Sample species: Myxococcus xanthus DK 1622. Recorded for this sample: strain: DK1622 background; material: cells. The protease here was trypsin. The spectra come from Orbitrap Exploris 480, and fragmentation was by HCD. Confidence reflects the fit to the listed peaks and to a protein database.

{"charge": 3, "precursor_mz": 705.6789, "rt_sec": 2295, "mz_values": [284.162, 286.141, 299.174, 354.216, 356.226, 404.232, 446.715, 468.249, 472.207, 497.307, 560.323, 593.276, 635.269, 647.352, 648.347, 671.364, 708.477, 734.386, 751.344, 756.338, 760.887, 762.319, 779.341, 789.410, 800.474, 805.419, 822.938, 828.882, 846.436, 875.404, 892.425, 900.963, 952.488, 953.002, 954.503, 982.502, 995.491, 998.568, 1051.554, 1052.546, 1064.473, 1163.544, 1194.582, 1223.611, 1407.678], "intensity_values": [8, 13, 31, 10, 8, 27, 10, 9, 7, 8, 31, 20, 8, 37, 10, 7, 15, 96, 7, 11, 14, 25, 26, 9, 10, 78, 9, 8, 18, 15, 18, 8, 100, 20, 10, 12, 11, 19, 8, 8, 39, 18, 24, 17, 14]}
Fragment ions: y9 at 952.488, y7 at 734.386, y8 at 805.419, b10 at 1064.473, y6 at 647.352, y5 at 560.323, b3 at 299.174, y3 at 404.232, b7 at 779.341, b7-NH3 at 762.319, b5 at 593.276, b8 at 892.425, b11 at 1163.544, y12 at 1223.611, b8-NH3 at 875.404, internal IGD at 286.141, y10 at 1051.554, a7 at 751.344
Possible sequences:
1) IANMYGEIGDVFASSGVWAK (confidence 99%)
Precursor error: +0.3 ppm; Intensity explained: 66%; Source protein: Tetratricopeptide repeat protein (MXAN_2000, Q1DAT8); Species: Myxococcus xanthus; Observed mass: 2114.015 Da; Order not fixed by the main ion series: I1-N3, M4-Y5, G6-E7, G9-D10, G16-V17, W18-K20